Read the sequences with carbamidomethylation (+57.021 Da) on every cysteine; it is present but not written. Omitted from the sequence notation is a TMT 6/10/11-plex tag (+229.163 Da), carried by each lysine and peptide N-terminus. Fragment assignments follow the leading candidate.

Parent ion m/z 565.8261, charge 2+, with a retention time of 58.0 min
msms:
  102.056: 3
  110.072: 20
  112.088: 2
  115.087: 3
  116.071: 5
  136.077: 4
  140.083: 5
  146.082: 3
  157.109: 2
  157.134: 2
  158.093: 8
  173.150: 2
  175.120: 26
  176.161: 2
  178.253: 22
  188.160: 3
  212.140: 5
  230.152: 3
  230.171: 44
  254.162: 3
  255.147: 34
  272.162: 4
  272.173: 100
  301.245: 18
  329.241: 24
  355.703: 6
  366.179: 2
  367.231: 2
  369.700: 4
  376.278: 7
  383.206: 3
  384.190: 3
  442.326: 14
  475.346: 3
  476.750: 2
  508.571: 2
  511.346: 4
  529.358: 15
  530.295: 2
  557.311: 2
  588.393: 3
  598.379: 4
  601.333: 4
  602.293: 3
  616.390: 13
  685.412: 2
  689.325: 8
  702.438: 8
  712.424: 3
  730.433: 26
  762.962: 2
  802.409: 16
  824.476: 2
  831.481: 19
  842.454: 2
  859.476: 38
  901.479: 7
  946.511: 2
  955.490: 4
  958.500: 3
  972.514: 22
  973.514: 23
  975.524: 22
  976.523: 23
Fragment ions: y_1 +R 175.120 | y_2 +P 272.173 | y_5 +SNE 602.293 | y_6 +S 689.325 | y_7 +L 802.409 | b_1 +V 329.241 | b_2 +L 442.326 | b_3 +S 529.358 | b_4 +S 616.390 | b_5 +N 730.433 | b_6 +E 859.476 | y_1-18 157.109 | y_1-17 158.093 | y_2-18 254.162 | y_2-17 255.147 | y_3-18 383.206 | y_3-17 384.190 | b_3-18 511.346 | b_4-18 598.379 | b_5-18 712.424 | b_6-17 842.454 | a_1 301.245 | a_4 588.393 | a_5 702.438 | a_6 831.481 | parent-17^2 557.311 | Imm-E 102.056 | Imm-R-17 112.088 | cleaved tag 230.171
Possible peptides:
* VLSSNEPR (confidence 99%)
Modifications: only the fixed ones | Elemental formula: C45[13C]4H84N13[15N]O16 | Theoretical neutral mass: 1129.6294 Da | Mass error: +7.3 ppm | Backbone bonds with an ion: 7 of 7 | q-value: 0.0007 | Protein's organism: Desulfitobacterium hafniense | Order taken from the database: none

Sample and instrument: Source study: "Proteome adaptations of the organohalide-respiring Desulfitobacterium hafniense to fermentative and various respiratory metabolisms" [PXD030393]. The sample material stems from Desulfitobacterium hafniense DCB-2. Sample conditions: strain: DCB-2; material: cells; extract: OFF-Gel peptide fraction; fraction: 08. Enzyme: trypsin. Fragment spectra were generated by HCD and measured on Orbitrap Fusion Lumos.